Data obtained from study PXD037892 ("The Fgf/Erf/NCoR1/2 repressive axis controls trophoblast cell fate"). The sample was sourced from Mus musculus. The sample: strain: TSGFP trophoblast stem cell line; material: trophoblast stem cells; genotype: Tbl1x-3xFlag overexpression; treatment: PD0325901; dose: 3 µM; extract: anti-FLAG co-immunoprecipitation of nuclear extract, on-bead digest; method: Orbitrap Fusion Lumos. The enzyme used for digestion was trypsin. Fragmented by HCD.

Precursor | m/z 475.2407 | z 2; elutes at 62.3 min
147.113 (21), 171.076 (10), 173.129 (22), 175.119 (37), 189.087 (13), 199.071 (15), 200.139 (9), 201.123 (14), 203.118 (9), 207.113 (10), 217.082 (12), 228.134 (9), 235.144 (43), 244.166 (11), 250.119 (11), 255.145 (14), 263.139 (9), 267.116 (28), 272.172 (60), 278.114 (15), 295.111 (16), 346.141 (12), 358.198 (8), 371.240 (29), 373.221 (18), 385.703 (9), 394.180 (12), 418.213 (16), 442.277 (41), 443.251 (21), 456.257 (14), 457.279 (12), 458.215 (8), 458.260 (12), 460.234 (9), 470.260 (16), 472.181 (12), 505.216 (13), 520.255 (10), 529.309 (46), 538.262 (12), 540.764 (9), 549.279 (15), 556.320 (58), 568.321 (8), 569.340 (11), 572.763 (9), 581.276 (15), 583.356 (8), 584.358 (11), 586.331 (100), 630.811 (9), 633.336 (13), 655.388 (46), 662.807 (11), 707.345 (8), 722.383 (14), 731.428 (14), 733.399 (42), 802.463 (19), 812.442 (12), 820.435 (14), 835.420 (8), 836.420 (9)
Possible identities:
#1 ESFGSAVPR [high, 99%]
Modified residues: none; Formula: C41H64N12O14; Theoretical neutral mass: 948.4665 Da; Error: +0.4 ppm; Share of listed intensity explained: 38%; Bonds covered: 8 of 8; Neutral mass: 948.467 Da
Peak labels: y_1 175.12, a_2 189.09, b_2-H2O 199.07, b_2 217.08, y_2-NH3 255.15, y_2 272.17, b_3-H2O 346.14, y_7-H2O 2+ 358.20, y_3 371.24, y_4 442.28, y_5 529.31, y_6-H2O 568.32, y_6 586.33, y_7 733.40, y_8 820.44